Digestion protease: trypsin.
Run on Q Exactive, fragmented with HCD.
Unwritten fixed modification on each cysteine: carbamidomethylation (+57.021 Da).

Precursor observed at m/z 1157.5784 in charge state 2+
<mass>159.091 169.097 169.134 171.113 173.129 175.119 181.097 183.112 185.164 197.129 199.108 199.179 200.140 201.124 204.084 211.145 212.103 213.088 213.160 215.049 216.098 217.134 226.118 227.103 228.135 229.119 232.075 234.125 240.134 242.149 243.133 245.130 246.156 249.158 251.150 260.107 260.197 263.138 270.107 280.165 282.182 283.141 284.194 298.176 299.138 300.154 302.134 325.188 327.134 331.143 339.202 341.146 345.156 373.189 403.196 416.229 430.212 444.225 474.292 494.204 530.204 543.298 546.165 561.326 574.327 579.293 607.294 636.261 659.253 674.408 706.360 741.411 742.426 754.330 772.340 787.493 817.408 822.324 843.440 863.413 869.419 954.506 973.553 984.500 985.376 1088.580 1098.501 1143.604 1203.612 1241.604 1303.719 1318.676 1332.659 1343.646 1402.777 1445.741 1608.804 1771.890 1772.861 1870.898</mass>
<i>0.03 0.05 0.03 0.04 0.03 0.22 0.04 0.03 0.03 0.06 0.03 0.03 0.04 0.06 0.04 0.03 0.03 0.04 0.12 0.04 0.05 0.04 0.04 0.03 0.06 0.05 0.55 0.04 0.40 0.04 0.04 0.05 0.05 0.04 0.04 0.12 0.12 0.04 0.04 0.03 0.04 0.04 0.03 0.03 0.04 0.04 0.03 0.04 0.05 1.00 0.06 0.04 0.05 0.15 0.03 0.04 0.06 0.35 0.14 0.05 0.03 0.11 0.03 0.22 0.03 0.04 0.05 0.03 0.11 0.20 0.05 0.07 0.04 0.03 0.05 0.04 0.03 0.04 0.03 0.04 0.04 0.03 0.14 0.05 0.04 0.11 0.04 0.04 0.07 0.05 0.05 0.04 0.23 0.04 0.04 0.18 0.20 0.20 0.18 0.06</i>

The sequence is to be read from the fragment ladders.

The precursor sits at m/z 1157.5784 with charge 2+, so the neutral mass is 2313.142 Da.

Series: y; read from: C-terminus; start: water plus a proton (19.018):
y2 260.197: +241.179 = possibly K + L/I (order not shown)
y4 474.292: +214.095 = possibly D + V (order not shown)
y5 561.326: +87.034 = S
y6 674.408: +113.082 = L/I
y7 787.493: +113.085 = L/I
y ion 973.553: +186.060 = possibly W, or A + D, or E + G (order not shown)
y ion 1088.580: +115.027 = D
y ion 1203.612: +115.032 = D
y ion 1332.659: +129.047 = E
y ion 1445.741: +113.082 = L/I
y ion 1608.804: +163.063 = Y
Gap from the last y ion to MH+: 705.35 = an open gap

With a proton (1.007) as the starting point, the b ladder from the N-terminus reads:
b2 232.075: +231.068 = possibly A + C(+57.02) (order not shown)
b3 331.143: +99.068 = V
b4 444.225: +113.082 = L/I
b5 543.298: +99.073 = V
b6 706.360: +163.062 = Y
b7 869.419: +163.059 = Y

Partial sequence: {231.068}VLVYYLEDD{186.060}LLS{214.095}{241.179}. Leu and Ile weigh the same, so both are written L.

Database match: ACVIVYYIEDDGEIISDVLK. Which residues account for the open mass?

Gap 231.068 -> AC(+57.02) (231.068)
Gap 186.060 -> GE (186.064)
Gap 214.095 -> DV (214.095)
Gap 241.179 -> LK (241.179)
Calculated mass 2313.145 Da; observed 2313.142 Da.

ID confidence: confident
Annotation: 173.129 = IS-28 internal | 183.112 = IS-18 internal | 185.164 = VI-28 internal | 201.124 = IS internal | 204.084 = a2 | 213.160 = VI internal | 232.075 = b2 | 243.133 = IE internal | 260.107 = CV internal | 260.197 = y2 | 263.138 = VY internal | 299.138 = YY-28 internal | 300.154 = GEI internal | 302.134 = SDV internal | 327.134 = YY internal | 331.143 = b3 | 373.189 = CVI internal | 444.225 = b4 | 474.292 = y4 | 543.298 = b5 | 561.326 = y5 | 674.408 = y6 | 706.360 = b6 | 787.493 = y7 | 869.419 = b7 | 973.553 = y9 | 1088.580 = y10 | 1203.612 = y11 | 1332.659 = y12 | 1445.741 = y13 | 1608.804 = y14